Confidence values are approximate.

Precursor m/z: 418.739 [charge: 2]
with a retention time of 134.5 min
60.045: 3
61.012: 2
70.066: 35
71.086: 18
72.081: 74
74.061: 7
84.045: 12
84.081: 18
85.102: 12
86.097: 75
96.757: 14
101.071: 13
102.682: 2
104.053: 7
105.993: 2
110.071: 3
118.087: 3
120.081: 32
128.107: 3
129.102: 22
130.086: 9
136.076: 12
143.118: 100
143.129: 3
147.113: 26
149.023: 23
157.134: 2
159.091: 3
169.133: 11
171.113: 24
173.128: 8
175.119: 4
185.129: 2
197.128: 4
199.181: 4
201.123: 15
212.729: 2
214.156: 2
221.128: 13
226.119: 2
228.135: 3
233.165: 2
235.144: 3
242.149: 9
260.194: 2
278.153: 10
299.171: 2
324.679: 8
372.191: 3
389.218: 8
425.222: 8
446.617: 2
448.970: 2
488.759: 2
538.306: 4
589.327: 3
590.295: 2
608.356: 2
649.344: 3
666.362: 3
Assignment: AVQIFMK (confidence 0.50); else AVQLFMK (confidence 0.50)
The I/L forms fit the peaks equally well.
Identified fragments, assuming the first: 72.081: imm(V) | 84.045: imm(Q-NH3) | 84.081: imm(K-NH3) | 86.097: imm(L/I) | 101.071: imm(Q) | 104.053: imm(M) | 120.081: imm(F) | 129.102: y1-H2O | 130.086: y1-NH3 | 143.118: a2 | 147.113: y1 | 171.113: b2 | 214.156: internal-QI-CO | 228.135: internal-VQ | 242.149: internal-QI | 278.153: y2 | 299.171: b3 | 389.218: internal-QIF | 425.222: y3 | 538.306: y4 | 666.362: y5

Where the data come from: This sample is of Trichoplax sp. H2 origin. Conditions of this sample: material: whole animals. Digestion was done with trypsin. MS2 spectra: HCD, acquired on Q Exactive.